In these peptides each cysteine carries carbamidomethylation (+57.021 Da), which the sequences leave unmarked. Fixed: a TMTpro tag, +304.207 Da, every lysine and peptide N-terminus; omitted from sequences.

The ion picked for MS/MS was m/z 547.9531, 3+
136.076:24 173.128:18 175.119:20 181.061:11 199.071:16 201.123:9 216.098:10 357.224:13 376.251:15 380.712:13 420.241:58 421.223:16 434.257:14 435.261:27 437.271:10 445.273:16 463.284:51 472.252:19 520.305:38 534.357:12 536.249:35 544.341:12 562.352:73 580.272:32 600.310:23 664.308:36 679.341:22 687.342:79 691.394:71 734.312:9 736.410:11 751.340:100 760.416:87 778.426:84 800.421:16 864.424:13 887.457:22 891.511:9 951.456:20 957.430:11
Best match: ASVESLSQDVM[Oxidation]R [almost certain, 99%]
Chemical formula: C61[13C]7H117N17[15N]2O25S
Monoisotopic mass: 1640.8364 Da
Mass error: +0.6 ppm
Share of listed intensity explained: 76%
Cleavages seen: 10 of 11
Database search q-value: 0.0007
Source protein: Vacuolar protein sorting-associated protein 52 homolog (Vps52, Q8C754)
Protein's organism: Mus musculus
Stretches of unproven order: V10-M11
Annotation: 751.34 is y_6, 760.42 is b_5-H2O, 778.43 is b_5, 687.34 is y_6-CH4SO, 562.35 is b_3, 691.39 is b_4, 463.28 is b_2, 664.31 is y_5, 536.25 is y_4, 600.31 is y_5-CH4SO, 887.46 is y_8-CH4SO, 175.12 is y_1, 951.46 is y_8, 472.25 is y_4-CH4SO, 173.13 is internal SL-CO, 421.22 is y_3, 800.42 is y_7-CH4SO, 445.27 is b_2-H2O, 376.25 is b_1, 357.22 is y_3-CH4SO, 864.42 is y_7, 544.34 is b_3-H2O, 534.36 is a_3, 216.10 is internal SQ, 891.51 is b_6, 734.31 is y_6-NH3, 201.12 is internal SL

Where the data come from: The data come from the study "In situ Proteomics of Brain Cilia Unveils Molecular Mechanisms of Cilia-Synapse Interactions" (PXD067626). This one is from Mus musculus. Experimental condition: extract: streptavidin-enriched biotinylated proteins; fraction: fraction 4. Digestion enzyme: trypsin. Note that fragmentation was by HCD.